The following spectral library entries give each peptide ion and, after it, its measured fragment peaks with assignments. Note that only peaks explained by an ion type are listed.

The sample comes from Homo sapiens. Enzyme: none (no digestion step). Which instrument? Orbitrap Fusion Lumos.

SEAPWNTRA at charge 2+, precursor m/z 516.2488
189.09:90 <a2>
201.09:18 <internal EA>
217.08:204 <b2>
256.15:12 <internal PW-CO>
284.14:12 <internal PW>
288.12:52 <b3>
347.21:14 <y3>
461.25:62 <y4>
630.30:20 <y5-NH3>
647.33:124 <y5>
727.35:20 <y6-NH3>
744.38:999 <y6>
815.42:332 <y7>
ID confidence: very high

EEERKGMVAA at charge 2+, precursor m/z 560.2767
161.09:36 <y2>
231.10:17 <a2>
241.08:10 <b2-H2O>
259.09:10 <b2>
732.42:12 <y7>
842.39:36 <b7-H2O>
860.40:73 <b7>
861.46:49 <y8>
931.47:150 <a8>
941.45:108 <b8-H2O>
959.46:116 <b8>
990.51:22 <y9>
1002.51:135 <a9>
1012.49:51 <b9-H2O>
1030.50:56 <b9>
1119.55:999 <precursor>
ID confidence: very high